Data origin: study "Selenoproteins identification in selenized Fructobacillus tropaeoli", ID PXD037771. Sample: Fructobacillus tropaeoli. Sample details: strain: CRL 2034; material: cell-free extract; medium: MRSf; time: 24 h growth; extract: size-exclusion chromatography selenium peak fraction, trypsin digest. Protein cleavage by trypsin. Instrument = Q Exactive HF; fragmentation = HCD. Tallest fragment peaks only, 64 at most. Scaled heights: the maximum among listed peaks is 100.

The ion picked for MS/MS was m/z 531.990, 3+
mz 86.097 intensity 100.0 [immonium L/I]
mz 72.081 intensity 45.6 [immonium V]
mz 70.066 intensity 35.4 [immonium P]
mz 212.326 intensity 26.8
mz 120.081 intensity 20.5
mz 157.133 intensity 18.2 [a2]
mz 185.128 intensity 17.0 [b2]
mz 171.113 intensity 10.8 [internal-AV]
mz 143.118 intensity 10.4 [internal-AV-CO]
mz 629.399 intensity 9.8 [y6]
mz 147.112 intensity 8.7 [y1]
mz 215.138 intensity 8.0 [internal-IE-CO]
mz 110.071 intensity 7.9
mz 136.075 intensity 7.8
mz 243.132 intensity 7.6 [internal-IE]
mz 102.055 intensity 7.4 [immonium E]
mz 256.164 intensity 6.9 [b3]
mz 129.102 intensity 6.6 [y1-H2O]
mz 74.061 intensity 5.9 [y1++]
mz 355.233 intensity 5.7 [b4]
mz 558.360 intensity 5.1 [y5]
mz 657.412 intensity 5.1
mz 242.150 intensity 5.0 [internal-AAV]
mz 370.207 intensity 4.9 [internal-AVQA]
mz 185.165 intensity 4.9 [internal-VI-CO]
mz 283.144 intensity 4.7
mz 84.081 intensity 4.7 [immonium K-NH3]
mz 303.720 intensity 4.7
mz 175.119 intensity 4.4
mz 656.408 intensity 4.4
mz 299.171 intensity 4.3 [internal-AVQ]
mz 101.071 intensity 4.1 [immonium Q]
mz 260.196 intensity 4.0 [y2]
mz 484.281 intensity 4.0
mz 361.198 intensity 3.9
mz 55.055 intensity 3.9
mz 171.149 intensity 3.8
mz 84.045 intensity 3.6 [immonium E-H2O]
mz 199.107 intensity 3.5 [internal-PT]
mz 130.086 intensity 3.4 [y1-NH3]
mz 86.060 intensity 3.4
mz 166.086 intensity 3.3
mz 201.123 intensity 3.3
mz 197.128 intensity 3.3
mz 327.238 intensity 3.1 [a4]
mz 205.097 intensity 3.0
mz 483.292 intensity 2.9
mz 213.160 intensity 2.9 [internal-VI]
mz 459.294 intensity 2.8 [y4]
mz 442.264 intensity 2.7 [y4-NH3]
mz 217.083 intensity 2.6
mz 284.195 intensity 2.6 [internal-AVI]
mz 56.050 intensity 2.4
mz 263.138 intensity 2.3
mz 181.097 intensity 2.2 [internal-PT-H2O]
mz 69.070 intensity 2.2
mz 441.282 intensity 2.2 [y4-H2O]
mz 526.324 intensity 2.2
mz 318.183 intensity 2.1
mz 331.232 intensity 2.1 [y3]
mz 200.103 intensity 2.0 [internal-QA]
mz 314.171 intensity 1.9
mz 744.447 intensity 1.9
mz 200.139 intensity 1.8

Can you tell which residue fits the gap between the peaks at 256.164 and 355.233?
gap=99.069; residue=valine (V); residue mass=99.068

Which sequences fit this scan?
1. LAAVIEPTAVAVQAIK: 0.99

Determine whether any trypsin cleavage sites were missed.
None.

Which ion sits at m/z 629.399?
The identity of the m/z 629.399 peak is y6: the last 6 residues (AVQAIK), charge 1+.

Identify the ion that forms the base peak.
Ion: immonium L/I. m/z: 86.097. Corresponds to the immonium ion of leucine or isoleucine.

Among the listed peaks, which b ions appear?
b2, b3 and b4.